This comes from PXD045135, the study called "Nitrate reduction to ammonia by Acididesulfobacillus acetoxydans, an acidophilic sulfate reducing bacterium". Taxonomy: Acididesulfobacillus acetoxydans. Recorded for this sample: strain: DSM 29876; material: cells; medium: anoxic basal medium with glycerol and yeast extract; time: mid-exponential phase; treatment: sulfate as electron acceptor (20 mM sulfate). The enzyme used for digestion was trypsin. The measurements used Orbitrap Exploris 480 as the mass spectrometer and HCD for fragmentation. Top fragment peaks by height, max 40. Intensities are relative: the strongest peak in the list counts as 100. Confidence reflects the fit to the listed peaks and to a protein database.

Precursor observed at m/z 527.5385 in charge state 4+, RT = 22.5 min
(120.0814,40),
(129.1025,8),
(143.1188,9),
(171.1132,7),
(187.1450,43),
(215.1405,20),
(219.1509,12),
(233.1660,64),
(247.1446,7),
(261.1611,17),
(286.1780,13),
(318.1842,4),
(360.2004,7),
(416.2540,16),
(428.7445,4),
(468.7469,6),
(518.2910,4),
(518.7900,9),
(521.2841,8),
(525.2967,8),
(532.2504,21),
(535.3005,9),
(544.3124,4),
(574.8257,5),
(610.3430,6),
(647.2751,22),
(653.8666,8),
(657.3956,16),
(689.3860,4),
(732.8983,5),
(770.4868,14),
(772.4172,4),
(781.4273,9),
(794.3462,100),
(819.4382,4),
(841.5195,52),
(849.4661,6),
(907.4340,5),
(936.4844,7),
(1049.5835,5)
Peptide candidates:
1) VFAVEPSASAVLSGKEPGPHK: high
PTMs: none
Molecular formula: C95H151N25O29
Calculated mass: 2106.1110 Da
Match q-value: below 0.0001
Source protein: Cysteine synthase (DEACI_2343, A0A8S0XBV4)
Location: 201-221
Taxon: Acididesulfobacillus acetoxydans
Precursor neutral mass: 2106.125 Da
Residues whose order the peaks leave open: V1-F2, V4-E5, G14-E16, P17-K21
Identified fragments:
120.08	immonium F
129.10	y1-H2O
219.15	a2
247.14	b2
318.18	b3
468.75	y9++
521.28	y16+++
525.30	y10++
535.30	y5
574.83	y11++
610.34	y12++
653.87	y13++
689.39	y14++
732.90	y15++
772.42	y16-H2O++
781.43	y16++
849.47	y8
936.48	y9
1049.58	y10
Probably co-isolated: TLALLQPTAK/2 at m/z 528.33, with b2 215.14, b3 286.18, y4 416.25, y5 544.31, y6 657.40, y7 770.49, y8 841.52